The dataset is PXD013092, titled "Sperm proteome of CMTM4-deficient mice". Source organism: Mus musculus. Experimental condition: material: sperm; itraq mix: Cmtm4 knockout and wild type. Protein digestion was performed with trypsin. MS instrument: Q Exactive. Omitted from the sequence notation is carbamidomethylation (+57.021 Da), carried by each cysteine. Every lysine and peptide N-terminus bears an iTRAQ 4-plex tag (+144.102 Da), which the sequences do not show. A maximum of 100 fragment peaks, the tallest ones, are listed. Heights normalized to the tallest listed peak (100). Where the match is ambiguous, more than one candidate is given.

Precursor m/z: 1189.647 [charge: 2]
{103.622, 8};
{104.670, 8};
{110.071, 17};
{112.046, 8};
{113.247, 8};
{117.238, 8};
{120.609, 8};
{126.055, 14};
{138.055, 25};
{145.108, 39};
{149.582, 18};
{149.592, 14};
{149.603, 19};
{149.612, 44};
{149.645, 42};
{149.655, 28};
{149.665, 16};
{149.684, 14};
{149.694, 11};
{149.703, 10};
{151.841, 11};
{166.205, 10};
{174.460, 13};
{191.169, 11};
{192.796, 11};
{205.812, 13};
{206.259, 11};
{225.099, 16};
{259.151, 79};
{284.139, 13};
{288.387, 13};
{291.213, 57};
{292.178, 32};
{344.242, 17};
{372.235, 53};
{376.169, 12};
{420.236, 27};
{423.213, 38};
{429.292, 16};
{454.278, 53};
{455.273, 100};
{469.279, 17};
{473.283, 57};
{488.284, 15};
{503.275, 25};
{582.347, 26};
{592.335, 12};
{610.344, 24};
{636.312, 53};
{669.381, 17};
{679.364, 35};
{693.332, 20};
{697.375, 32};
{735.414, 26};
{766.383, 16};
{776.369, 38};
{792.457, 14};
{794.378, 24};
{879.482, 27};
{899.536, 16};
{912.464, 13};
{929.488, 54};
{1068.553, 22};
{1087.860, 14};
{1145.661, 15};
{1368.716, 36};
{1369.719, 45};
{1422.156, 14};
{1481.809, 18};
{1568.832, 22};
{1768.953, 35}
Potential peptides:
#1 NLTHSLSLPWRPNTYYK - high
Modified residues: only the fixed ones
Molecular formula: C105[13C]6H168N28[15N]2O28
Calculated monoisotopic mass: 2377.2786 Da
Intensity explained: 53%
Protein: Tektin-3 (Tekt3, Q6X6Z7)
Taxon: Mus musculus
Order not fixed by the main ion series: P9-R11, P12-Y15
Labelled peaks:
110.07: imm(H)
145.11: intact tag
225.10: int(HS)
259.15: b1
284.14: int(PW)
291.21: y1
344.24: a2
372.24: b2
454.28: y2
455.27: b3-H2O
473.28: b3
582.35: a4
592.34: b4-H2O
610.34: b4
669.38: a5
679.36: b5-H2O
697.38: b5
792.46: b6-H2O
879.48: b7-H2O
912.46: y6-NH3
929.49: y6
1068.55: y7-NH3
1368.72: y9
1369.72: y9 M+1
1481.81: y10
1568.83: y11
1768.95: y13